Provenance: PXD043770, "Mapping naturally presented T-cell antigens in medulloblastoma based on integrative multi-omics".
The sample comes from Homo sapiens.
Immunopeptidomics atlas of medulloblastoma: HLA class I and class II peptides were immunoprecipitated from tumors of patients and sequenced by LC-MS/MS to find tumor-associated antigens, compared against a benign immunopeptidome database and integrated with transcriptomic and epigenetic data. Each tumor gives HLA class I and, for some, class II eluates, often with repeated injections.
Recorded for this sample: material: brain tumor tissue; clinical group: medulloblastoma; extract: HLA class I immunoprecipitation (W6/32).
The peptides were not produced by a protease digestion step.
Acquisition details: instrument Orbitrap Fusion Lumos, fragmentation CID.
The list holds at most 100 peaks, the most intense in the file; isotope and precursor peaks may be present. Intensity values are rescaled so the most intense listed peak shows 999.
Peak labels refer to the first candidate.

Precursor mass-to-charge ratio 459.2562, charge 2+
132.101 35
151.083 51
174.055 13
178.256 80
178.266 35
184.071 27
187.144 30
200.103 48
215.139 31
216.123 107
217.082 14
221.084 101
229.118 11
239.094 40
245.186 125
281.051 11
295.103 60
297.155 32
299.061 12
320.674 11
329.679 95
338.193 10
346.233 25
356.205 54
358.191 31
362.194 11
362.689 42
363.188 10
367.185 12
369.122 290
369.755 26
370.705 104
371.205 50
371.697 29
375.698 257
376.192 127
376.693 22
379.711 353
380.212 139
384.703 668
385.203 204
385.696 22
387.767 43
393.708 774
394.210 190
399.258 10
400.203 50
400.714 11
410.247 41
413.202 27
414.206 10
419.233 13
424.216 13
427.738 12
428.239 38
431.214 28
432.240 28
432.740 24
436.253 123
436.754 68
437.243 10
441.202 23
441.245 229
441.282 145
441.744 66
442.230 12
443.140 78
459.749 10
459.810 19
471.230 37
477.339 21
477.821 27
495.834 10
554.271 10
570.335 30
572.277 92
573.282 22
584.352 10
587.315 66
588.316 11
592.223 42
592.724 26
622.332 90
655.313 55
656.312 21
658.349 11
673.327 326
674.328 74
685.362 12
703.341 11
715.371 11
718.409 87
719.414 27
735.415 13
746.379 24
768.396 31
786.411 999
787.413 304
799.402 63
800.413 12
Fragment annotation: 132.10: y1 | 187.14: internal-TL-CO | 200.10: b2 | 215.14: internal-TL | 217.08: internal-DT | 245.19: y2 | 338.19: b3-H2O | 346.23: y3 | 356.21: b3 | 384.70: b7-H2O 2+ | 385.20: b7-H2O 2+ M+1 | 393.71: b7 2+ | 394.21: b7 2+ M+1 | 431.21: internal-DTTL | 471.23: b4 | 554.27: b5-H2O | 572.28: b5 | 573.28: b5 M+1 | 655.31: b6-H2O | 656.31: b6-H2O M+1 | 673.33: b6 | 674.33: b6 M+1 | 718.41: y6 | 719.41: y6 M+1 | 768.40: b7-H2O | 786.41: b7 | 787.41: b7 M+1
Plausible peptides:
* AQRDTTLI | firm
Modifications: none; Molecular formula: C38H68N12O14; Calculated monoisotopic mass: 916.4978 Da; Precursor mass error: +0.1 ppm; Matched intensity: 53%; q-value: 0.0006; Source protein: Angiomotin-like protein 2 (AMOTL2, Q9Y2J4); Protein's organism: Homo sapiens; Measured neutral mass: 916.498 Da